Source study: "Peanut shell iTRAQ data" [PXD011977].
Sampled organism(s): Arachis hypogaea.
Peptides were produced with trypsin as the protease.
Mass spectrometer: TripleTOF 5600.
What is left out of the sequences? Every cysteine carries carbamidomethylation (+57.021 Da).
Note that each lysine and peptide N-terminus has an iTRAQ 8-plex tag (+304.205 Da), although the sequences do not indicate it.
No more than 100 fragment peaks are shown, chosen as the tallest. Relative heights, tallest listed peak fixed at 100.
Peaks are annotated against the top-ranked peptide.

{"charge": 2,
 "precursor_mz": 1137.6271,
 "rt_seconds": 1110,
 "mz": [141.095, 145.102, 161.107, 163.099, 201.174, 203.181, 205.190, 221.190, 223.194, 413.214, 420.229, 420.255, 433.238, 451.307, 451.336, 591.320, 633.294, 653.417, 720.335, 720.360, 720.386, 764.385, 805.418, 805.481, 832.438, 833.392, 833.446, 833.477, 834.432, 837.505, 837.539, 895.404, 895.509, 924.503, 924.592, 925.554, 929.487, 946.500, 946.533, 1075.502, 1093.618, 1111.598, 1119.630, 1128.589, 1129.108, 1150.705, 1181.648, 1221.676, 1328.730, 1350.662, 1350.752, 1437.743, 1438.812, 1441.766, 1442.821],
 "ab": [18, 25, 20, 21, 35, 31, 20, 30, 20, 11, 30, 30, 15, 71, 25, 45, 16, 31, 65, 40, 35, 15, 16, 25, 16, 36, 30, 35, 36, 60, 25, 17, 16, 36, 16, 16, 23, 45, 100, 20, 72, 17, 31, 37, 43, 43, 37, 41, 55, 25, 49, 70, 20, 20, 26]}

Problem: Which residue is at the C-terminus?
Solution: It is lysine (K).

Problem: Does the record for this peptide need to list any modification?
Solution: No, none to report.

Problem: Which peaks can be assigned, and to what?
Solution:
mz,ion
653.417,y3+ +TTK
837.505,y5+ +PS
1181.648,y8+ +QES
591.320,y8++
1441.766,y10+ +IF
720.335,b4+
833.446,b5+ +I
946.500,b6+ +I
1350.662,b9+ +FQE
1437.743,b10+ +S
929.487,b6-NH3+
1128.589,p-H2O++
1129.108,p-NH3++

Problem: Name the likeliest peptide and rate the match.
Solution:
1. DGNEIIFQESPSTTK: 0.99

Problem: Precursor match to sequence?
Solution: Computed m/z 1137.6073, giving +17.4 ppm error.

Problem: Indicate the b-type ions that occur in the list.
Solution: b4, b5, b6, b9 and b10.

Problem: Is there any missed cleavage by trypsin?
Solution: None were missed.